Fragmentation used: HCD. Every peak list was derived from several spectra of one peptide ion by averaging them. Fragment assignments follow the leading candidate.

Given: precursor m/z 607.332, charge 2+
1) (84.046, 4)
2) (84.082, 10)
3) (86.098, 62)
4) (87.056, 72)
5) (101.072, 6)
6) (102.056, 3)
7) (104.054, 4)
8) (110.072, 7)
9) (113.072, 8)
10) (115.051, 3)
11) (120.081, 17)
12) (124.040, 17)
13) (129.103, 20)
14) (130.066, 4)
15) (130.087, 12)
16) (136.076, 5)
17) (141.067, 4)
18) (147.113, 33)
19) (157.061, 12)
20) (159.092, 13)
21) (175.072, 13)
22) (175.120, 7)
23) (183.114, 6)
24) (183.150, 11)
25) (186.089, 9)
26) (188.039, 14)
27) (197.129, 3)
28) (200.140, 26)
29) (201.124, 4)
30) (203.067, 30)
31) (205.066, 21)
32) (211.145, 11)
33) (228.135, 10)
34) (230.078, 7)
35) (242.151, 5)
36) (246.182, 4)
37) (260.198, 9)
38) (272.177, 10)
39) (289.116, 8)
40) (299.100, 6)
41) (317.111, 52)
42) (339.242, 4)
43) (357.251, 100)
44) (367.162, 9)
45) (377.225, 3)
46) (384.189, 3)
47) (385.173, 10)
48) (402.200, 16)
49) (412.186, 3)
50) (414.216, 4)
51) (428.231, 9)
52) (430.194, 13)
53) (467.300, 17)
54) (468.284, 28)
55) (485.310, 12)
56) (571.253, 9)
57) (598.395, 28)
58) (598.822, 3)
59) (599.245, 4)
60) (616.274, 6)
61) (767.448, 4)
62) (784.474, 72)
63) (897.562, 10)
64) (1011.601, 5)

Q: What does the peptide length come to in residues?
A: The peptide is 10 residues long.

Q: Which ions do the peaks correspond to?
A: 84.05 Imm-Q-NH3, 84.08 Imm-K-NH3, 86.10 Imm-L/I, 87.06 Imm-N, 101.07 Imm-Q, 129.10 y(1)-H2O+, 130.09 y(1)-NH3+, 147.11 y(1)+, 159.09 Imm-W, 175.07 a(2)+, 183.15 int PL-CO, 200.14 int NI-CO, 203.07 b(2)+, 211.15 int PL, 228.14 int NI, 230.08 int DN, 242.15 int IQ, 260.20 y(2)+, 289.12 a(3)+, 299.10 b(3)-H2O+, 317.11 b(3)+, 339.24 y(3)-H2O+, 357.25 y(3)+, 402.20 a(4)+, 412.19 b(4)-H2O+, 414.22 int NIW, 428.23 int WIQ, 430.19 b(4)+, 467.30 y(4)-H2O+, 468.28 y(4)-NH3+, 485.31 y(4)+, 598.40 y(5)+, 598.82 parent-NH3++, 599.25 b(5)-NH3+, 616.27 b(5)+, 767.45 y(6)-NH3+, 784.47 y(6)+, 897.56 y(7)+, 1011.60 y(8)+

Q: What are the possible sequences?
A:
1. SDNIWIQPLK 99%

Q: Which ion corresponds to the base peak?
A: m/z 357.251 is assigned as y(3)+, that is, the last 3 residues (PLK), charge 1+.

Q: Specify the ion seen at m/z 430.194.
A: The annotation at m/z 430.194 is b(4)+, which stands for the first 4 residues (SDNI), charge 1+.